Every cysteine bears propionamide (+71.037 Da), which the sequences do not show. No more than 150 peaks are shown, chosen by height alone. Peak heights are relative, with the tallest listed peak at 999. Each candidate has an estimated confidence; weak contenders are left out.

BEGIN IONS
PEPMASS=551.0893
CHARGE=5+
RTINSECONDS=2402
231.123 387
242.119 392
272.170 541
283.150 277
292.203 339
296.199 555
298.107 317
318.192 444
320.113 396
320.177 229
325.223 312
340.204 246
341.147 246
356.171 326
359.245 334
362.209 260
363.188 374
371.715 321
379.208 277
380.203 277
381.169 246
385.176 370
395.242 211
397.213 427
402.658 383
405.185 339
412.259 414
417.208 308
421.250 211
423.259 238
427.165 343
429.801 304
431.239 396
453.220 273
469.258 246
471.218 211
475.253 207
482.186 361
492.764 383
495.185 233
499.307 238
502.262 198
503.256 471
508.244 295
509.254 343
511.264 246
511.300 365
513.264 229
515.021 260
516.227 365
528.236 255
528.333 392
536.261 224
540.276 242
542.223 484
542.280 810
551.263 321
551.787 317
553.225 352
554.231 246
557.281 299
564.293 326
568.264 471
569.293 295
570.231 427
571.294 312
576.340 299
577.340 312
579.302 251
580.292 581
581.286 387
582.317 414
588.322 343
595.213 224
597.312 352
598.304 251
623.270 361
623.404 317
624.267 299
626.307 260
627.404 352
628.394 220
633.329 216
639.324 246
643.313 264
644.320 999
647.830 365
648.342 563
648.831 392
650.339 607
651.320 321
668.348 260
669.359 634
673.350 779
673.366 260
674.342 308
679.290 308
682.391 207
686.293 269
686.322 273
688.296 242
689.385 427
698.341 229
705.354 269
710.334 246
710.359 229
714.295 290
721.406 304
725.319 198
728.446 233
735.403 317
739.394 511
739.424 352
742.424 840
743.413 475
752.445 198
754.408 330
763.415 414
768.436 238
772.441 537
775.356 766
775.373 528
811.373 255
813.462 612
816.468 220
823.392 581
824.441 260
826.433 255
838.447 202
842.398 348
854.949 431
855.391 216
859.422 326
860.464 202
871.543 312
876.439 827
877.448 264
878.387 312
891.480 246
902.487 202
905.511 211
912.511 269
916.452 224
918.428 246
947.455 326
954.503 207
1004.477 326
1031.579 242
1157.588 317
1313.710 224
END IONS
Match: QIHFAAVSCGLNKPGTENADVQKPR - good
Modified residues: only the fixed ones
Explained intensity: 15%
Backbone bonds with an ion: 11 of 24
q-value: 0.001
Protein: Inactive phospholipase C-like protein 2 (PLCL2, Q9UPR0)
Organism: Homo sapiens
Ions assigned: y2 = 272.17 | y4 = 528.33 | y5 = 627.40 | y6 = 742.42 | y6(2+) = 371.72 | y7 = 813.46 | y10 = 1157.59 | y10(2+) = 579.30 | y17(3+) = 633.33 | b3 = 379.21 | b5 = 597.31 | b6 = 668.35 | b14(3+) = 513.26 | y4-17 = 511.30 | b4-17 = 509.25 | b5-17 = 580.29 | b6-18 = 650.34 | b6-17 = 651.32 | b12-18(2+) = 647.83

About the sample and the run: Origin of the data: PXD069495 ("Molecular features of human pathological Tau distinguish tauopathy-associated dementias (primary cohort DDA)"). Taxonomy: Homo sapiens. Recorded for this sample: material: cerebral cortex; clinical group: chronic traumatic encephalopathy; extract: sarkosyl-insoluble fraction. Protease used: trypsin. The instrument was timsTOF Pro.